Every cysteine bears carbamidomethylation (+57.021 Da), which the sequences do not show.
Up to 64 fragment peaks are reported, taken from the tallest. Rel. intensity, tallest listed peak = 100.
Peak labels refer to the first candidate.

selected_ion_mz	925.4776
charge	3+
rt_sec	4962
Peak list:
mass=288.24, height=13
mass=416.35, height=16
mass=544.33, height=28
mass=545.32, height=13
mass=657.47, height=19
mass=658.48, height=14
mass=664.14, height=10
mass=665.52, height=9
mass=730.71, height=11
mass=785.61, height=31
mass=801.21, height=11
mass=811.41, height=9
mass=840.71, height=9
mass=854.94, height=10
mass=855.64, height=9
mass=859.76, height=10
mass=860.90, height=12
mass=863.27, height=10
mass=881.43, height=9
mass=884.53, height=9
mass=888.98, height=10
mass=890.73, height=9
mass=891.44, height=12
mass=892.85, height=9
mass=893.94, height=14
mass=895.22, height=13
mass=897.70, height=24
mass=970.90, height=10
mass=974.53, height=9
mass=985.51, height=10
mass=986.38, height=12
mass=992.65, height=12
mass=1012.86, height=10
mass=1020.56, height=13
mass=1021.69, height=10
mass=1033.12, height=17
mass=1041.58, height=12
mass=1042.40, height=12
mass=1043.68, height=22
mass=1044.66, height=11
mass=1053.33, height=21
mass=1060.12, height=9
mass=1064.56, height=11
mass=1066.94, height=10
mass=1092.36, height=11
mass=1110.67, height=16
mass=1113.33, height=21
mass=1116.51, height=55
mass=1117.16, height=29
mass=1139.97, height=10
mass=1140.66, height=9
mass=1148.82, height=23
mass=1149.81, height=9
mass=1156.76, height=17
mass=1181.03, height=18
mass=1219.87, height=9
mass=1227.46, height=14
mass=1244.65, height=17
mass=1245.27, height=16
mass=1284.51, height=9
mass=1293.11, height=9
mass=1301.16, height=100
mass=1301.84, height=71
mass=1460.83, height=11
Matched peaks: 288.24 is y2 +IR; 416.35 is y3 +Q; 544.33 is y4 +Q; 657.47 is y5 +L; 785.61 is y6 +Q; 1043.68 is y8 +EE; 1156.76 is y9 +L; 1042.40 is y18^2; 1020.56 is b8; 1460.83 is b12; 1116.51 is b19^2; 665.52 is b11-H2O^2; 801.21 is b14-H2O^2; 545.32 is y4 13C; 1021.69 is b8 13C; 1044.66 is y8 13C
ID: (+27.99)-YCVQLSQIQAQISALEEQLQQIR
Confidence in the match: 50%
Alternatives: YCVQLS(+27.99)QIQAQISALEEQLQQIR (confidence 30%); none of these (confidence 20%)
Observed mass: 2773.411 Da

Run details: The study covers Mus musculus and Rattus norvegicus. Conditions of this sample: material: brain membrane fraction; treatment: affinity purification with anti-GBRG2; method: Orbitrap Elite, CID top10. Digestion enzyme: trypsin. Fragments were measured at unit resolution, so match them within 0.5 m/z.